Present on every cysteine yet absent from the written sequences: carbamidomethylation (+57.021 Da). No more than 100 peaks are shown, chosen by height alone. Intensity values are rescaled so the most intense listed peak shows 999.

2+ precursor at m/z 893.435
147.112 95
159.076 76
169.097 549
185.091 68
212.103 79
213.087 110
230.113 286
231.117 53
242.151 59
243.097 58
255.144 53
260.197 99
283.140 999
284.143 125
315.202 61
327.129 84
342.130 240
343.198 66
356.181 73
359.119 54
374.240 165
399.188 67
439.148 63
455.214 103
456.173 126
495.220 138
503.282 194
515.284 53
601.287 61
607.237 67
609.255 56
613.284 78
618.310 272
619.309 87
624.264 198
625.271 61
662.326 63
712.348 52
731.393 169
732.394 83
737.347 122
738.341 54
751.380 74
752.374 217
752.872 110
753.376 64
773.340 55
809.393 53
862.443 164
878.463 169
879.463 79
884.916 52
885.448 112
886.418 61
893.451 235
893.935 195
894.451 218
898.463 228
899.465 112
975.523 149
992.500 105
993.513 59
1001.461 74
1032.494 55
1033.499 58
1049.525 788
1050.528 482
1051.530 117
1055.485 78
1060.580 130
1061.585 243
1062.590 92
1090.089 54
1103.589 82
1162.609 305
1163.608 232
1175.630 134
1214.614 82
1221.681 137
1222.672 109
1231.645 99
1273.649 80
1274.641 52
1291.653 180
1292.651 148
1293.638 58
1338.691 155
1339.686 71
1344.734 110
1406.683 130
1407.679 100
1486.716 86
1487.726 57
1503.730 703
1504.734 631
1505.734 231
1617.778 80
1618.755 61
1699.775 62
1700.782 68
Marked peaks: 147.11 = y1, 169.10 = b2, 185.09 = int. PD-CO, 212.10 = int. NP, 213.09 = int. PD, 255.14 = a3, 260.20 = y2, 283.14 = b3, 284.14 = b3 iso1, 327.13 = int. NPD, 342.13 = int. PDE, 359.12 = int. DEN, 374.24 = y3, 455.21 = int. PDEI, 456.17 = int. NPDE, 495.22 = b5, 503.28 = y4, 601.29 = y5-NH3, 607.24 = b6-NH3, 618.31 = y5, 619.31 = y5 iso1, 624.26 = b6, 625.27 = b6 iso1, 731.39 = y6, 732.39 = y6 iso1, 737.35 = b7, 752.37 = y13²⁺, 752.87 = y13²⁺ iso1, 753.38 = y13²⁺ iso2, 809.39 = y14²⁺, 878.46 = y7, 879.46 = y7 iso1, 884.92 = precursor-NH3²⁺, 992.50 = y8, 1032.49 = y9-NH3, 1033.50 = y9-NH3 iso1, 1049.53 = y9, 1050.53 = y9 iso1, 1051.53 = y9 iso2, 1055.49 = b10, 1162.61 = y10, 1163.61 = y10 iso1, 1273.65 = y11-H2O, 1291.65 = y11, 1292.65 = y11 iso1, 1406.68 = y12, 1407.68 = y12 iso1, 1486.72 = y13-NH3, 1487.73 = y13-NH3 iso1, 1503.73 = y13, 1504.73 = y13 iso1, 1505.73 = y13 iso2, 1617.78 = y14
Candidate: PANPDEIGNFIDENLK
Estimated probability: 99%
Theoretical neutral mass: 1784.8581 Da
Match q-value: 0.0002
Precursor neutral mass: 1784.855 Da
Order taken from the database: P1-A2

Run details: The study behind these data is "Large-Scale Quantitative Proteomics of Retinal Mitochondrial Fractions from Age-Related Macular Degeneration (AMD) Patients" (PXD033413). The sample was sourced from Homo sapiens. Sample details: material: retinal pigment epithelium, organelle-enriched fraction; clinical group: early AMD (Minnesota Grading System stage 2). Proteolytic enzyme: trypsin. Source instrument: Orbitrap Fusion Lumos.